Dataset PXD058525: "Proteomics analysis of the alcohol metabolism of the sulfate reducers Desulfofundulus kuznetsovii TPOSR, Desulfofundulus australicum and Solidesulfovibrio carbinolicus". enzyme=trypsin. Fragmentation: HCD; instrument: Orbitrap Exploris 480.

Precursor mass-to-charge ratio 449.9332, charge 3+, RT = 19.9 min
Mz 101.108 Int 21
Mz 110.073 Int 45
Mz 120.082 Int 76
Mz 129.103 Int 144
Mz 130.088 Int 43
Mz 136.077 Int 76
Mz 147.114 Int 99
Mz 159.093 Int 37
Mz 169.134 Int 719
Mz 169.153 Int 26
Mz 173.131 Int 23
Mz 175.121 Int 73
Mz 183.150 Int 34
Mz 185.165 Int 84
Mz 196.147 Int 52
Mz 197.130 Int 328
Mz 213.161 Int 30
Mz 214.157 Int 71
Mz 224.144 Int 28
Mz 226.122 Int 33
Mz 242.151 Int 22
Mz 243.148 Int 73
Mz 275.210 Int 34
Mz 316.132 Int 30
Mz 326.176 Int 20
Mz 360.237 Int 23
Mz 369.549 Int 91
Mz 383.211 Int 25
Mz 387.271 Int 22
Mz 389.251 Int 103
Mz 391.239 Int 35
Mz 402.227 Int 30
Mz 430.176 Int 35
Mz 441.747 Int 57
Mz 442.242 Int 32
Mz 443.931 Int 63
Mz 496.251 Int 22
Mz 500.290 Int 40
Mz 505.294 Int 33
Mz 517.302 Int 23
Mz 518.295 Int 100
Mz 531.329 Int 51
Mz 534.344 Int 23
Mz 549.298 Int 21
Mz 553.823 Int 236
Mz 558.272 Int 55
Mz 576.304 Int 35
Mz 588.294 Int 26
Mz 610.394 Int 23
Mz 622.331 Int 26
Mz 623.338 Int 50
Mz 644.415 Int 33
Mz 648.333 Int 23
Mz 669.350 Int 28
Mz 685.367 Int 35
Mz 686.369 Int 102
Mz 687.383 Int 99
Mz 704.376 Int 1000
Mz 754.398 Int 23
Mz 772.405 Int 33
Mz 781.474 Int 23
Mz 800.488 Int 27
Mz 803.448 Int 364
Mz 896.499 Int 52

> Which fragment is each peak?
  175.121 y1 +R
  531.329 y4 +KID
  644.415 y5 +L
  781.474 y6 +H
  391.239 y6^2
  896.499 y7 +D
  505.294 y8^2 +I
  553.823 y9^2 +P
  369.549 y9^3
  242.151 b2 +QL
  704.376 b6
  224.144 b2-H2O
  686.369 b6-H2O
  214.157 a2
  443.931 parent-H2O^3
  326.176 internal PID
  101.108 K immonium
  110.073 H immonium

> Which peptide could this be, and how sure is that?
{"QLPIDHLKIDR": 0.99}